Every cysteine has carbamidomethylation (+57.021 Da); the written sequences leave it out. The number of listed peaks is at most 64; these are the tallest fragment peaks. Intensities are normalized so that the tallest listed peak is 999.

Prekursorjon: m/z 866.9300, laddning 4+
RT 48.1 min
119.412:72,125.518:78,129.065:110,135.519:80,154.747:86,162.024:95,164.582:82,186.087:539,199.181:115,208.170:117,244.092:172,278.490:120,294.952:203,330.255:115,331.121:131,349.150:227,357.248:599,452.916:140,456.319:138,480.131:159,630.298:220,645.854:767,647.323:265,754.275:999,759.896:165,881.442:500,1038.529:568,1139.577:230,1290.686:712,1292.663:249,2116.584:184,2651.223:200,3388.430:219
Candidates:
1. GQYQGLSQDPNSLSNLDQDLPNNMIHQVPIK as its M+1 isotope, 0.90
Formula: C148H235N43O51S
Matched intensity: 59%
Backbone bonds with an ion: 9 of 30
Protein: UDP-glucose:glycoprotein glucosyltransferase 1 (UGGT1, Q9NYU2)
Location: 1436-1466
Species: Homo sapiens
Precursor neutral mass: 3463.691 Da (M+1 peak)
Order taken from the database: G1-Q2, Q4-L6, S7-L13, S14-L16, D17-Q18, D19-L20, P21-Q27, P29-K31
Fragment annotation: y11++ (645.854), y11+ (1290.686), y3+ (357.248), y18++ (1038.529), b2+ (186.087), y15++ (881.442), b6+ (647.323), y23-H2O++ (1292.663), b3+ (349.150), b6-NH3+ (630.298), int QD (244.092), y13++ (759.896), y4+ (456.319)

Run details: Origin (species): Homo sapiens. Protease: trypsin. The data were collected using HCD fragmentation.